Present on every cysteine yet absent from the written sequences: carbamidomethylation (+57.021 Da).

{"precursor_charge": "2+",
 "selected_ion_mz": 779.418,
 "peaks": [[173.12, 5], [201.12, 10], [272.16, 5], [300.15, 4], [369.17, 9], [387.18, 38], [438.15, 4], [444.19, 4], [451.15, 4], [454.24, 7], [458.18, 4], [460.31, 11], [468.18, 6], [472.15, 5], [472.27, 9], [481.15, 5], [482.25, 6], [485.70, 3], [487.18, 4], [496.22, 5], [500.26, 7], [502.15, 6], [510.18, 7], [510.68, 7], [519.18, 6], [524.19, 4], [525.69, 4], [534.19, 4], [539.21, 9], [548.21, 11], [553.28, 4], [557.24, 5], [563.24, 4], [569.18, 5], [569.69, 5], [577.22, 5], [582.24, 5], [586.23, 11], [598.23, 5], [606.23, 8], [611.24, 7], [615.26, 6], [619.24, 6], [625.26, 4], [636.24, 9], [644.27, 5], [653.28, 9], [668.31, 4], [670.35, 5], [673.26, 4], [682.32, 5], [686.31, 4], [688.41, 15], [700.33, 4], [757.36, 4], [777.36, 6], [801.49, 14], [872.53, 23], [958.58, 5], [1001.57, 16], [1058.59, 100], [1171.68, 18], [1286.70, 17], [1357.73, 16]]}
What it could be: {"SLADIGEALK[+100.0160]TVLK": 0.90}
Modifications: succinylation on K10
Chemical formula: C69H120N16O24
Monoisotopic mass: 1556.8661 Da
Bond coverage: 9 of 13
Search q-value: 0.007
Measured neutral mass: 1556.821 Da
What each peak is: 173.12 = a2; 201.12 = b2; 272.16 = b3; 369.17 = b4-H2O; 387.18 = b4; 460.31 = y4; 472.27 = a5; 482.25 = b5-H2O; 500.26 = b5; 539.21 = b6-H2O; 557.24 = b6; 586.23 = y10++; 668.31 = b7-H2O; 686.31 = b7; 688.41 = y5; 757.36 = b8; 801.49 = y6; 872.53 = y7; 1001.57 = y8; 1058.59 = y9; 1171.68 = y10; 1286.70 = y11; 1357.73 = y12

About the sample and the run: Digestion enzyme: trypsin. Low-resolution MS/MS; allow 0.5 m/z on fragment masses.